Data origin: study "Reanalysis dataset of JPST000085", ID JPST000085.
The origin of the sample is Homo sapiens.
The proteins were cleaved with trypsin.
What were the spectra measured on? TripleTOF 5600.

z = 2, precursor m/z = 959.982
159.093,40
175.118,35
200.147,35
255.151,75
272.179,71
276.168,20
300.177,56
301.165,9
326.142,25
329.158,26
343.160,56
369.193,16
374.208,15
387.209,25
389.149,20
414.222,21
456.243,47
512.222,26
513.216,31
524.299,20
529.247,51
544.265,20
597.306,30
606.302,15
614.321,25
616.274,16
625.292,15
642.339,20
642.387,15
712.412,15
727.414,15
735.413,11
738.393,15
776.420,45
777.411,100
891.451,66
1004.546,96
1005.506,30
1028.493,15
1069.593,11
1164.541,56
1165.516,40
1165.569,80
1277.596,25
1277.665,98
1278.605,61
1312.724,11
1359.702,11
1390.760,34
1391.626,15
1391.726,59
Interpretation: WLNDLLC[+57.0215]LDC[+57.0215]LNITR
Certainty: 99%
PTMs: carbamidomethylation on C7 and carbamidomethylation on C10; Theoretical neutral mass: 1917.9441 Da; Intensity explained: 44%; Protein match: RNA cytidine acetyltransferase (NAT10, Q9H0A0); Location: 480-494
Labelled peaks: immonium W at 159.093, y1 at 175.118, a2 at 272.179, y2 at 276.168, b2 at 300.177, int LLC[+57.0215] at 387.209, b3 at 414.222, b4-NH3 at 512.222, b4 at 529.247, b5-NH3 at 625.292, b5 at 642.339, b6-NH3 at 738.393, y6 at 776.420, y7 at 891.451, y8 at 1004.546, y9 at 1164.541, y10 at 1277.665, y11 at 1390.760